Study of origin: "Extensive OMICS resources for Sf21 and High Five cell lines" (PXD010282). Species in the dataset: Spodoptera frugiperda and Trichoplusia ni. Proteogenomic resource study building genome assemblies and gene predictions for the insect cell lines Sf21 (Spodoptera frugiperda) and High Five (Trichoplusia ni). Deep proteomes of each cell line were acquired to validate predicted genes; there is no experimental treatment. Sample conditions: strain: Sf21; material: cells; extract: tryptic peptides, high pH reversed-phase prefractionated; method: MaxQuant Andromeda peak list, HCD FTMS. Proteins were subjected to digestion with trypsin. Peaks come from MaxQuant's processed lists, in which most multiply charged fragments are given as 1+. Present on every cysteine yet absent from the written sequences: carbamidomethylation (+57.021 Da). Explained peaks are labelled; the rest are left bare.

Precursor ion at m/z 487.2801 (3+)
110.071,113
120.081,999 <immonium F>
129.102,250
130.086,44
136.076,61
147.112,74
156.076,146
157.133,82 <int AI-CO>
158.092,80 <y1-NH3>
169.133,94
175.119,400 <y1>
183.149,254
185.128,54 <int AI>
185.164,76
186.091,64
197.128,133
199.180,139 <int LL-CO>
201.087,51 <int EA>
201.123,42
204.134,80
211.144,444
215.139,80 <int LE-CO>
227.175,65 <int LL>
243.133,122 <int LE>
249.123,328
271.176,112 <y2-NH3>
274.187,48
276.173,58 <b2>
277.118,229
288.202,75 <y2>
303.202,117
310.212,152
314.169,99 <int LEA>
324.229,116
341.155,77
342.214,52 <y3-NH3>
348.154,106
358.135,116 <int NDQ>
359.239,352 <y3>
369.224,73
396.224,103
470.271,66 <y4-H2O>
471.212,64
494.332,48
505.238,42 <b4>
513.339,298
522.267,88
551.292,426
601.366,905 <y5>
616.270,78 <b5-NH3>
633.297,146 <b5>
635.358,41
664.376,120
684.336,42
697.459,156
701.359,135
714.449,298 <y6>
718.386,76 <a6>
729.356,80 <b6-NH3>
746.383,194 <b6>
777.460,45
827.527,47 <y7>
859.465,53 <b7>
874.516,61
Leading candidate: FKNDQLLLEAIR
Conf.: 98%
Runners-up: none in contention
Modified residues: none | Molecular formula: C66H110N18O19 | Monoisotopic mass: 1458.8195 Da | Share of listed intensity explained: 51% | Bond coverage: 8 of 11